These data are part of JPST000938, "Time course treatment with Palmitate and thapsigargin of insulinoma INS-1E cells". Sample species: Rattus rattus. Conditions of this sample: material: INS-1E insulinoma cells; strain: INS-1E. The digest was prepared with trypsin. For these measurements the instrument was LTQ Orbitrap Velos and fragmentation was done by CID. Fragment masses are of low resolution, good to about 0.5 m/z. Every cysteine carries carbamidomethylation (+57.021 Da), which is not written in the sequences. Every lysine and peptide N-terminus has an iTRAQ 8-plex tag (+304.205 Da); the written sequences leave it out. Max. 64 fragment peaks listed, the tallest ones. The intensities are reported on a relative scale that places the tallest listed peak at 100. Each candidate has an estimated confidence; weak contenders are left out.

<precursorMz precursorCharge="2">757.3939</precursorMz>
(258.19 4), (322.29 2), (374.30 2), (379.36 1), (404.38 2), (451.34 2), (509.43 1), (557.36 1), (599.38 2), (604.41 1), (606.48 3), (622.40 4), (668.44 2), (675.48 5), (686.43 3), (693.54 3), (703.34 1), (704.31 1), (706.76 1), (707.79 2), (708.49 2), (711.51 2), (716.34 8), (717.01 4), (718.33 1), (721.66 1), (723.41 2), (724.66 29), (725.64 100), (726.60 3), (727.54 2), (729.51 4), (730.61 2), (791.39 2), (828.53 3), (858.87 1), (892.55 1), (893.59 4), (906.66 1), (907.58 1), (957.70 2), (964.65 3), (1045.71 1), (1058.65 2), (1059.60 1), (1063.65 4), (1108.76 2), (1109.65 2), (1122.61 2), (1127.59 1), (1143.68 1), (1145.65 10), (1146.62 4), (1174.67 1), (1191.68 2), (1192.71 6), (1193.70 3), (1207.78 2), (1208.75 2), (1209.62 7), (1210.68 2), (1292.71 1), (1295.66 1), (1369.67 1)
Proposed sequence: STETGLAVEM(+15.99)R (confidence 70%); else STETGIAVEM(+15.99)R (confidence 20%)
I/L variants: identical fragment masses.
Assigned peaks for the leading candidate: 622.40 b3 | 716.34 y6-H2O | 723.41 b4 | 893.59 b6 | 964.65 b7 | 1063.65 b8 | 1192.71 b9 | 1193.70 b9 isotope